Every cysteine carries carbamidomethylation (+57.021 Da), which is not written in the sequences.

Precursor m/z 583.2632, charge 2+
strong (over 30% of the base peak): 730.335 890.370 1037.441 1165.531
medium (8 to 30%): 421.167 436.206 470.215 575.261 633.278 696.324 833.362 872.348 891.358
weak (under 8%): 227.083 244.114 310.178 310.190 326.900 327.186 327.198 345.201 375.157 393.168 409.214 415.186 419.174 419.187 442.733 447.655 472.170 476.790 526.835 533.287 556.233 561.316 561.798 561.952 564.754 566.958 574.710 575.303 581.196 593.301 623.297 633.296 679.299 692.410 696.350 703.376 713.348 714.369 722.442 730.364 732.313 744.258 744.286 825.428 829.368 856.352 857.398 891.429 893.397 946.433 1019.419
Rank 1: KFCPYCYK 99%
Modifications: only the fixed ones; Calculated mass: 1164.5096 Da; Error: +1.9 ppm; Bonds covered: 7 of 7; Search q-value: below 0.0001; Neutral mass: 1164.512 Da
Identified fragments:
  310.18 y2
  419.17 b3-NH3
  436.21 b3
  470.22 y3
  633.28 y4
  679.30 b5-NH3
  696.32 b5
  730.34 y5
  856.35 b6
  890.37 y6
  1019.42 b7
  1037.44 y7
  1165.53 p

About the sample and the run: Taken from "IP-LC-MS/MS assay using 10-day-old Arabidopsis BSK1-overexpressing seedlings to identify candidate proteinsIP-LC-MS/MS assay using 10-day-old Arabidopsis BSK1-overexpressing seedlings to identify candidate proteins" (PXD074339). The specimen is from Arabidopsis thaliana. Conditions of this sample: material: seedlings; time: 10 days; extract: anti-GFP immunoprecipitation. Digestion was done with trypsin. The measurements used timsTOF Pro as the mass spectrometer and CID for fragmentation.